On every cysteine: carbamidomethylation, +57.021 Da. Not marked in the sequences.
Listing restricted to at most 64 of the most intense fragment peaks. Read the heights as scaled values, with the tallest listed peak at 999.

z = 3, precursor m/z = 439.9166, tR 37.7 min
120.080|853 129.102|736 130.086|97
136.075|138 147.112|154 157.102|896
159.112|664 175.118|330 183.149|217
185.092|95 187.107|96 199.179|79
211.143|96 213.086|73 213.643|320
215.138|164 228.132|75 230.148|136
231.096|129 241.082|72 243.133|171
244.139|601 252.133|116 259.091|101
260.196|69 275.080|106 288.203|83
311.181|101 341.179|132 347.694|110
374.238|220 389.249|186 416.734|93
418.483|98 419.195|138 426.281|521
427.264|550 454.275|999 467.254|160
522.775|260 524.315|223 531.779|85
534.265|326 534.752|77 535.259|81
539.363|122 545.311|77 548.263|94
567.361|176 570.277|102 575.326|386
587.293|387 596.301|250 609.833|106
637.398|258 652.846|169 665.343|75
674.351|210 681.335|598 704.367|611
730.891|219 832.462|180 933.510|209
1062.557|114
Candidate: KNLAPIFCGGLK
P(correct): 99%
Mass error: +0.4 ppm
Bond coverage: 8 of 11
Source protein: CID domain-containing protein (rif-1.1, Q9XVR0)
Order not shown by the fragments: K1-A4
Peak assignments: Imm-F (120.08), y1-H2O (129.10), y3²⁺ (159.11), y6 (681.34), b4 (427.26), y5 (534.27), b6 (637.40), b5 (524.32), y4 (374.24), y1 (147.11), int(CGG) (275.08), y1-NH3 (130.09), int(GGL) (228.13), y2 (260.20)

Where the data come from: The biological source of the sample is Caenorhabditis elegans. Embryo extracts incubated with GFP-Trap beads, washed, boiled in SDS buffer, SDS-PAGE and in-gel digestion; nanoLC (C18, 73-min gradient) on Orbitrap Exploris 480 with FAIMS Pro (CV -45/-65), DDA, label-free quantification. Recorded for this sample: material: embryos; treatment: heat stress (26 °C); extract: GFP-Trap immunoprecipitation. The sample was digested using trypsin. Spectra were acquired by HCD fragmentation; the instrument was Orbitrap Exploris 480.